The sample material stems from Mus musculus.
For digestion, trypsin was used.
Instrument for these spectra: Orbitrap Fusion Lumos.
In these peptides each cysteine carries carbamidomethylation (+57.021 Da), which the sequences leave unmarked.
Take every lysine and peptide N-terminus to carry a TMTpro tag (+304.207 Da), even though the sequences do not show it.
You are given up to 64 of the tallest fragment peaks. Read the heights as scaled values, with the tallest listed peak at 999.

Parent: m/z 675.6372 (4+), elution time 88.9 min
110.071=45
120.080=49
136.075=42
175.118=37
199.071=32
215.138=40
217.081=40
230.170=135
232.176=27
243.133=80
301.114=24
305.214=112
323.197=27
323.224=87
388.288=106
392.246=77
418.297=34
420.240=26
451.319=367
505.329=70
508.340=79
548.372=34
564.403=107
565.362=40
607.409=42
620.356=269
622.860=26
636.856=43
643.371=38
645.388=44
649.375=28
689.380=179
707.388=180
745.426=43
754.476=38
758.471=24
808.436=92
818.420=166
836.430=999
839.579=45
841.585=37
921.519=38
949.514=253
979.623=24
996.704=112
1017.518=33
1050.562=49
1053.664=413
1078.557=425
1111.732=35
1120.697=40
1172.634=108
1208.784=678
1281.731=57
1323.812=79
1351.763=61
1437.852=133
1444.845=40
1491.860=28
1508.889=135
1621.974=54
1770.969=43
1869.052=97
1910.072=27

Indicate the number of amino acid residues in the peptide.
The peptide has 16 residues.

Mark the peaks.
- 199.071: int SE-H2O
- 215.138: int EL-CO
- 217.081: int SE
- 243.133: int EL
- 301.114: int AND
- 305.214: tag ion
- 392.246: b1
- 451.319: y1
- 505.329: b2
- 564.403: y2
- 620.356: b3
- 645.388: int PDK
- 689.380: b4-H2O
- 707.388: b4
- 758.471: int PDKI
- 808.436: a5
- 818.420: b5-H2O
- 836.430: b5
- 921.519: a6
- 949.514: b6
- 996.704: y3
- 1050.562: a7
- 1078.557: b7
- 1111.732: y4
- 1208.784: y5
- 1323.812: y6
- 1437.852: y7
- 1491.860: y8-NH3
- 1508.889: y8
- 1621.974: y9

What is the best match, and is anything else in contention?
SLDSELEIANDPDKIK
Match probability: 99%

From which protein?
Dystonin (Dst, Q91ZU6), residues 6548 to 6563.

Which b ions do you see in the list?
b1, b2, b3, b4, b5, b6 and b7.

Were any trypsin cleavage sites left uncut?
Yes: after K14 (1 in all).

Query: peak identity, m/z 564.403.
Assignment for m/z 564.403: y2, i.e. the last 2 residues (IK), charge 1+.